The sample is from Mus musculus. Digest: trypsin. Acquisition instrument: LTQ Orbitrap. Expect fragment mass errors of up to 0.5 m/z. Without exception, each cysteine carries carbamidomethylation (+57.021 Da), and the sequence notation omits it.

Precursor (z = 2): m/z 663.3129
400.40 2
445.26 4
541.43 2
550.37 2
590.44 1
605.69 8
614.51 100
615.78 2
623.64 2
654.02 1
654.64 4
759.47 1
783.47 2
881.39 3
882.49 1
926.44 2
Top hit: RKDS[+79.9663]AQDVQAK
Match probability: 98%
Other possibilities: none close
Modifications: phosphorylation on S4 | Calculated mass: 1324.6136 Da | Bond coverage: 2 of 10 | Organism: Mus musculus | Neutral mass: 1324.611 Da | Order not fixed by the main ion series: R1-D3, S4-D7, V8-K11
Fragment matches: b_3 = 400.40, y_4 = 445.26, b_10-98^2 = 541.43, precursor-98^2 = 614.51, b_7-98 = 783.47, b_7 = 881.39, b_8-98 = 882.49, y_8 = 926.44